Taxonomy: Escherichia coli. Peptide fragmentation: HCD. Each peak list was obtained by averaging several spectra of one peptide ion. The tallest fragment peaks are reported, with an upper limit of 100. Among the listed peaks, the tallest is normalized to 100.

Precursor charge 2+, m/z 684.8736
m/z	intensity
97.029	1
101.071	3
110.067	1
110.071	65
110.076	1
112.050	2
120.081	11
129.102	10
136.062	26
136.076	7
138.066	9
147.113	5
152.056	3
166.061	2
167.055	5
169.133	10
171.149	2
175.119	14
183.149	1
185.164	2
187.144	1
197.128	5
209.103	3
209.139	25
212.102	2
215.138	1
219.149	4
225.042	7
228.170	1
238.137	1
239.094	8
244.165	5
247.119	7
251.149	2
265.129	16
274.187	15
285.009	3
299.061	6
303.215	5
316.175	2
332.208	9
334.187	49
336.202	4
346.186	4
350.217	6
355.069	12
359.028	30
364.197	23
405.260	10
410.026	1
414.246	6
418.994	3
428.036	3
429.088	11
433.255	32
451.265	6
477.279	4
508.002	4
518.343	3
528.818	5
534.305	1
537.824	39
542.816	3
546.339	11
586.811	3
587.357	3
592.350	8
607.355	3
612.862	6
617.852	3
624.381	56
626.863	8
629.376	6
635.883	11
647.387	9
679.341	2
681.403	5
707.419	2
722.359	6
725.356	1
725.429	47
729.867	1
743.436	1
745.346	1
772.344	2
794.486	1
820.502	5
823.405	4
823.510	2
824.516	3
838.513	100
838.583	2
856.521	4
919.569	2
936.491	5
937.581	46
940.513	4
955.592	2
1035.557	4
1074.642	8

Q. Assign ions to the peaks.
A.
imm(H)	110.071
a2	169.133
y1	175.119
int. LT-28	187.144
b2	197.128
int. LT	215.138
y2	274.187
b3-18	316.175
b3	334.187
int. VHV	336.202
int. HVL	350.217
a4	405.260
y4-98	414.246
b4	433.255
int. HVLT	451.265
a5	518.343
y10-98(2+)	537.824
b5	546.339
y10(2+)	586.811
y11-98(2+)	587.357
y6-98	624.381
b6-18	629.376
prec-98(2+)	635.883
b6	647.387
y6	722.359
y7-98	725.429
y7	823.405
y8-98	838.513
y8	936.491
y9-98	937.581
y9	1035.557
y10-98	1074.642

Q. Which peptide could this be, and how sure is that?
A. PVHVLTPIAS[Phospho]VR
P(correct): 99%

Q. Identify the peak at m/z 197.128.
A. m/z 197.128 is assigned as b2, that is, the first 2 residues (PV), charge 1+.

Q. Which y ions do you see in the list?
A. y1, y2, y6, y7, y8, y9 and y10.